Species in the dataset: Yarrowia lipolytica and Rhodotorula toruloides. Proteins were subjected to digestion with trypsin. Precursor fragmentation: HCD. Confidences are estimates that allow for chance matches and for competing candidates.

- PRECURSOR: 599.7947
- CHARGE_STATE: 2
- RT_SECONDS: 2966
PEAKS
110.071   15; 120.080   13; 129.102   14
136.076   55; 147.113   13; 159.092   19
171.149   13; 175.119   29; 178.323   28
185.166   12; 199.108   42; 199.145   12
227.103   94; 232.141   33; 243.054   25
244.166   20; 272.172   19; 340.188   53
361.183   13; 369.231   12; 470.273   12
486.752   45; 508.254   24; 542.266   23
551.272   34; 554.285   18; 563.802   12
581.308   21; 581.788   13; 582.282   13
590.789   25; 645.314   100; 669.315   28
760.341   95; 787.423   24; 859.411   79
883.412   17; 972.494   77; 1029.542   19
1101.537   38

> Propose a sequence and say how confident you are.
PELVDHFEGR (almost certain)

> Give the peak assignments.
- 110.07: imm. H
- 120.08: imm. F
- 175.12: y1
- 199.11: a2
- 227.10: b2
- 232.14: y2
- 340.19: b3
- 361.18: y3
- 486.75: y8^2
- 508.25: y4
- 542.27: y9-H2O^2
- 551.27: y9^2
- 554.29: b5
- 590.79: p-H2O^2
- 645.31: y5
- 760.34: y6
- 859.41: y7
- 972.49: y8
- 1101.54: y9